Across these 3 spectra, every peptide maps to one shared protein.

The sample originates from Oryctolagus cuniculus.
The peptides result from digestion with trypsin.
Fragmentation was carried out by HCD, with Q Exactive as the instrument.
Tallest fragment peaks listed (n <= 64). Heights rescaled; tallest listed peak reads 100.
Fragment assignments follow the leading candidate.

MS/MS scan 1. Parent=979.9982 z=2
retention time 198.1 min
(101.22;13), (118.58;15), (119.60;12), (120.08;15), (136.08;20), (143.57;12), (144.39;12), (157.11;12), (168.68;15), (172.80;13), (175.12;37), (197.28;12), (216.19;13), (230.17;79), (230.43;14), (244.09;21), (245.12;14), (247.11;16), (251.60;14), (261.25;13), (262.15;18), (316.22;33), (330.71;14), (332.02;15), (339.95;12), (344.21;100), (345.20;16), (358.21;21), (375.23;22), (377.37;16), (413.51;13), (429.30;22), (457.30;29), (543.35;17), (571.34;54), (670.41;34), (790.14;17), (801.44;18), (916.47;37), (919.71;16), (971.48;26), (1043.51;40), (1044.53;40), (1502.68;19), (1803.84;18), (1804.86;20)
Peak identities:
y1	175.12
y2	262.15
y3	375.23
y8	1043.51
y12	1502.68
b1	344.21
b2	457.30
b3	571.34
b4	670.41
b5	801.44
b6	916.47
b7	1044.53
y1-H2O	157.11
y2-NH3	245.12
y3-NH3	358.21
a1	316.22
a2	429.30
a3	543.35
parent-NH3++	971.48
internal DQ	244.09
imm(F)	120.08
imm(Y)	136.08
tag ion	230.17
Possible identities:
* [TMT6plex]-NINVMDQYTFELSR (high, 99%)

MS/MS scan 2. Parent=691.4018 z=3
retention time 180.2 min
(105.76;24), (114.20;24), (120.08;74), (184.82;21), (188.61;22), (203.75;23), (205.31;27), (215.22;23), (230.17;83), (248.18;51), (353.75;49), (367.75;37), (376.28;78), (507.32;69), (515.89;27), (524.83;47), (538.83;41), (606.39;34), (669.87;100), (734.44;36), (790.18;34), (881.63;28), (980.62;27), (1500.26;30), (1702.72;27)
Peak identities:
y1	376.28
y2	507.32
y3	606.39
y4	734.44
b2++	367.75
b6++	538.83
b8++	669.87
imm(F)	120.08
tag ion	230.17
Possible identities:
* [TMT6plex]-K[TMT6plex]FPSGTFDQVMK[TMT6plex] (high, 99%)

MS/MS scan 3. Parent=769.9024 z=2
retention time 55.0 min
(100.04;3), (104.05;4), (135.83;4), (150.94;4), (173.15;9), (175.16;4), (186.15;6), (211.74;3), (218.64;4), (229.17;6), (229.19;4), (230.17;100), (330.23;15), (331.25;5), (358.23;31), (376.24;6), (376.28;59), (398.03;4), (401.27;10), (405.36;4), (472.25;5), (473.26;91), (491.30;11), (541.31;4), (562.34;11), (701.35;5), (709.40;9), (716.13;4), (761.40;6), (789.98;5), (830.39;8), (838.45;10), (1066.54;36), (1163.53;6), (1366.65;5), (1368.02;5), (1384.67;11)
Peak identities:
y1	376.28
y2	491.30
y3	562.34
y4	709.40
y5	838.45
y7	1066.54
b1	358.23
b2	473.26
b4	701.35
b5	830.39
b8	1163.53
a1	330.23
imm(M)	104.05
tag ion	230.17
Possible identities:
* [TMT6plex]-QDPMEFADK[TMT6plex] (high, 99%)

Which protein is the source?
Vitamin D-binding protein (GC, P53789).

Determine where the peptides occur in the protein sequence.
KFPSGTFDQVMK (51-62), QDPMEFADK (150-158), NINVMDQYTFELSR (339-352).

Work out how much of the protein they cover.
35 of 476 residues (7%).